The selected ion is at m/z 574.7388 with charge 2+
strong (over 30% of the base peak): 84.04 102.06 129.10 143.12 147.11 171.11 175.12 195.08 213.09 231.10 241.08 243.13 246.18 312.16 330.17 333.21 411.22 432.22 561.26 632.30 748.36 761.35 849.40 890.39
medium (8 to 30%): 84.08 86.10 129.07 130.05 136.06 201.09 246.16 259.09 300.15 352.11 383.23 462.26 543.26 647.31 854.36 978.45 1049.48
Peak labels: 84.04 = imm(E-H2O) | 102.06 = a1 | 175.12 = y1 | 201.09 = int. EA | 231.10 = a2 | 241.08 = b2-H2O | 259.09 = b2 | 432.22 = y3 | 543.26 = y4-H2O | 561.26 = y4 | 632.30 = y5 | 761.35 = y6 | 890.39 = y7
Rank 1: EEEEAEQER
Confidence: high, 99%
Chemical formula: C44H69N13O23; Precursor error: +0.1 ppm; Intensity explained: 47%; Bond coverage: 6 of 8; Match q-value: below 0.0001; Protein: VGF nerve growth factor inducible (VGF, F6QHR1); Position in protein: 363-371; Precursor neutral mass: 1147.463 Da; Residues whose order the peaks leave open: Q7-E8

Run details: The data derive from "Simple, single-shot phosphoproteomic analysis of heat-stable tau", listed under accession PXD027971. Species in the dataset: Macaca mulatta and Rattus norvegicus. Conditions of this sample: material: dorsolateral prefrontal cortex; time: 28.6 years of age; age group: aged; extract: heat-stable fraction, total lysate (unenriched). Digestion protease: trypsin. The mass spectrometer was Q Exactive.